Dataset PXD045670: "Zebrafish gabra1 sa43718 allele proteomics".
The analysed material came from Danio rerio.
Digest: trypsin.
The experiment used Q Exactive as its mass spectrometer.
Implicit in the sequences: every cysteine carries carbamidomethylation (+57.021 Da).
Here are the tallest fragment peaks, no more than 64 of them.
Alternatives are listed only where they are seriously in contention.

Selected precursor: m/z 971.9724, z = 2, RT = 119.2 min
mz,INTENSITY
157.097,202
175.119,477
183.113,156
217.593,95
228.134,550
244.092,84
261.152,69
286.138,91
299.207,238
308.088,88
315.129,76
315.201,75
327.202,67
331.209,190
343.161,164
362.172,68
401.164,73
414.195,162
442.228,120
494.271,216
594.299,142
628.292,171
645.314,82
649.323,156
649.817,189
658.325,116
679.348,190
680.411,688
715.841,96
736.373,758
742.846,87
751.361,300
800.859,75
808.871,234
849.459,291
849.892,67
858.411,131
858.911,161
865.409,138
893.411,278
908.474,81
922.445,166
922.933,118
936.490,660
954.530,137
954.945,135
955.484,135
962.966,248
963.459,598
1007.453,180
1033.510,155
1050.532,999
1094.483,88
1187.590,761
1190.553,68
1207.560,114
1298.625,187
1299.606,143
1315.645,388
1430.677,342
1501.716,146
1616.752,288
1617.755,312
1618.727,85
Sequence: VGAVDADQHNSLGGQYGVR
P(correct): 99%
Mods: none
Precursor mass error: +0.5 ppm
Share of listed intensity explained: 82%
From protein: Protein disulfide-isomerase A6 (pdia6, Q803F3)
Protein positions: 78-96
Taxon: Danio rerio
Precursor neutral mass: 1941.930 Da
Stretches of unproven order: G14-Q15, G17-V18
Annotated peaks: 1050.532 [y10], 1187.590 [y11], 736.373 [y7], 936.490 [y9], 963.459 [parent-NH3++], 228.134 [b3], 175.119 [y1], 1315.645 [y12], 1430.677 [y13], 1617.755 [y15 isotope], 751.361 [y14++], 849.459 [y8], 1616.752 [y15], 893.411 [b9], 962.966 [parent-H2O++], 299.207 [a4], 808.871 [y15++], 494.271 [y4], 157.097 [b2], 331.209 [y3], 679.348 [y6], 649.817 [y12-NH3++], 1298.625 [y12-NH3], 1007.453 [b10], 628.292 [b7], 922.445 [y18++], 343.161 [int(GAVD)], 858.911 [y16++ isotope], 649.323 [y12-H2O++], 1033.510 [y10-NH3], 1501.716 [y14], 594.299 [y11++], 858.411 [y16++], 442.228 [b5], 658.325 [y12++], 1207.560 [b12], 715.841 [y13++], 286.138 [int(AVD)], 1094.483 [b11], 742.846 [y14-NH3++], 244.092 [int(DQ)], 315.129 [int(ADQ)], 401.164 [int(VDAD)], 1190.553 [b12-NH3], 327.202 [b4], 849.892 [y16-NH3++]